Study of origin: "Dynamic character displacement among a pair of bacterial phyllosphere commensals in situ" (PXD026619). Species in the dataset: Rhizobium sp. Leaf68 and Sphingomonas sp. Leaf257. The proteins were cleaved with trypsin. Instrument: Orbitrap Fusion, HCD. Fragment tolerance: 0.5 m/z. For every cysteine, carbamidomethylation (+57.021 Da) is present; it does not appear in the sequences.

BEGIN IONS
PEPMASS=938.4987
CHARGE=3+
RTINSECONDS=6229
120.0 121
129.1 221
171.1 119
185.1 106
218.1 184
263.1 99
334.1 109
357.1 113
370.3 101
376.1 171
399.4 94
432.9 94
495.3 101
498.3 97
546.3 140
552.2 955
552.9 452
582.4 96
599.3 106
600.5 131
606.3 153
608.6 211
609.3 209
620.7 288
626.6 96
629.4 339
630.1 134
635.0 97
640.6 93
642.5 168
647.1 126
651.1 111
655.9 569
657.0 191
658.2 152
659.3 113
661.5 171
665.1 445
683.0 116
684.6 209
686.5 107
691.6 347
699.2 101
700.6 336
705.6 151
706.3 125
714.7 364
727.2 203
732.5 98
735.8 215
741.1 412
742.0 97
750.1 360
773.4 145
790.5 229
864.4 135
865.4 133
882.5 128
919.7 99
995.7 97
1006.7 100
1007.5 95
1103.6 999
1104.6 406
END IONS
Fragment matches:
y2 +AK: 218.1
y7: 661.5
y8 +E: 790.5
y9 +E: 919.7
y10 +S: 1006.7
y11 +P: 1103.6
y11^2: 552.2
b3 +QKI: 370.3
b6 +DGG: 599.3
b9 +PSV: 882.5
b10 +L: 995.7
b10^2: 498.3
b12^2 +FD: 629.4
b13^2 +A: 665.1
b14^2 +V: 714.7
b15^2 +A: 750.1
y8-17: 773.4
b6-17: 582.4
b9-18: 864.4
b14-18^2: 705.6
b15-18^2: 741.1
y1-18 or b2^2: 129.1
imm F: 120.0
y11 iso1: 1104.6
Suggested sequence: QKIDGGPSVLFDAVAVLPSEEGAAMLAK
Est. probability: 0.99
Theoretical neutral mass: 2812.4681 Da
Precursor error: +2.2 ppm
Explained intensity: 49%
Precursor neutral mass: 2812.474 Da
Residues the ladder does not order: Q1-I3, D4-G6, P7-V9, F11-D12, V16-L17, G22-L26, A27-K28